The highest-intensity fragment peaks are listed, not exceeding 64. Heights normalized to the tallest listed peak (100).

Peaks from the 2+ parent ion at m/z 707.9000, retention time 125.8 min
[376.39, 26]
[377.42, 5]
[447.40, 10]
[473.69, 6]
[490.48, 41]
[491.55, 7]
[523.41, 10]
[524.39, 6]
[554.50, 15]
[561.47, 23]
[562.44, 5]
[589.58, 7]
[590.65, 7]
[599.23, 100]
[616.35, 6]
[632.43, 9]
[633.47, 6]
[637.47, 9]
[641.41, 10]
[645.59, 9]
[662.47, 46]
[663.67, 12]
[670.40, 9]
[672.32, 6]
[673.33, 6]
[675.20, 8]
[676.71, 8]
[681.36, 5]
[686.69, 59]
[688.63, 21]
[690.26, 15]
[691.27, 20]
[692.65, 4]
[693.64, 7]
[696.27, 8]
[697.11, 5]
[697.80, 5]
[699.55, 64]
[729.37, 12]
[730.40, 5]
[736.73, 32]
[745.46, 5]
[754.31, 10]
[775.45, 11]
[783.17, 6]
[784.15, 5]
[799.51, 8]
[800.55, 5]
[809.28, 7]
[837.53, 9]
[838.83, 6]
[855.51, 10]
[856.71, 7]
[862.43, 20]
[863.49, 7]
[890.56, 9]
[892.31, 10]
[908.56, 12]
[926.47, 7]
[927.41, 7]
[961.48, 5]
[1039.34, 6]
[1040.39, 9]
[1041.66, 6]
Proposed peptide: AFPATQIYFK[TMT6plex], probability 0.99
Formula: C67[13C]4H104N13[15N]O16; Monoisotopic mass: 1413.7859 Da; Backbone bonds with an ion: 5 of 9; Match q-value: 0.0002; From protein: Netrin receptor UNC5B (Unc5b, Q8K1S3); Location: 71-80; Organism: Mus musculus; Observed mass: 1413.785 Da; Order not shown by the fragments: A1-F2, P3-Q6
Interpreted peaks: y8^2 599.23, y3 686.69, y1 376.39, b7 729.37, y2 523.41, y4 799.51, b6 616.35, y1 isotope 377.42, b7 isotope 730.40

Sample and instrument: Organism: Mus musculus. Sample details: strain: C2C12; material: myoblast cells; treatment: APEX-galectin-1 proximity labeling; extract: streptavidin enrichment of biotinylated proteins. The digest was prepared with trypsin. For these measurements the instrument was Orbitrap Fusion and fragmentation was done by CID. Fragment masses are of low resolution, good to about 0.5 m/z.